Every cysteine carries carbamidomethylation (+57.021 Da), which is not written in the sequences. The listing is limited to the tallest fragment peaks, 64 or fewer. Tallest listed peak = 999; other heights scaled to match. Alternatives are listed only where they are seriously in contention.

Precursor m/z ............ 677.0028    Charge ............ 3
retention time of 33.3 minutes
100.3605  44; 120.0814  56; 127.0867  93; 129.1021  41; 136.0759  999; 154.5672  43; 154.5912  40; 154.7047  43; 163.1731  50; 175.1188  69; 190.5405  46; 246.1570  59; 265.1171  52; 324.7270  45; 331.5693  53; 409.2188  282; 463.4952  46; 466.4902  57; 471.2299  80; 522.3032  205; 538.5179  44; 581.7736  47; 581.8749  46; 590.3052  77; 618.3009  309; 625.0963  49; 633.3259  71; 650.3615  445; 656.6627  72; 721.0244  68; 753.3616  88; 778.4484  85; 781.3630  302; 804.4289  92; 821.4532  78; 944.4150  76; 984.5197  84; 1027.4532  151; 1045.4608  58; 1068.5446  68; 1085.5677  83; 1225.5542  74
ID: RGEQFYYTYK(carb)QIYAR
Estimated confidence: probable, 90%
Modified residues: carbamylation on K10; Molecular formula: C94H133N25O26; Calculated monoisotopic mass: 2027.9854 Da; Intensity explained: 78%; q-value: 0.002; Measured neutral mass: 2027.987 Da; Order not fixed by the main ion series: R1-Q4
Peaks accounted for:
imm. F: 120.0814
imm. Y: 136.0759
y1+: 175.1188
y2+: 246.1570
int. YT: 265.1171
y3+: 409.2188
b4+: 471.2299
y4+: 522.3032
a5+: 590.3052
b5+: 618.3009
y5-NH3+: 633.3259
y5+: 650.3615
a6+: 753.3616
b6+: 781.3630
y6-NH3+: 804.4289
y6+: 821.4532
b7+: 944.4150
y7+: 984.5197
b8-H2O+: 1027.4532
b8+: 1045.4608
y8-NH3+: 1068.5446
y8+: 1085.5677

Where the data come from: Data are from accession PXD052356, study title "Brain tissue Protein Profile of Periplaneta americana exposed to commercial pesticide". The specimen is from Periplaneta americana. enzyme=trypsin. Tandem mass spectra were obtained on Q Exactive by means of HCD fragmentation.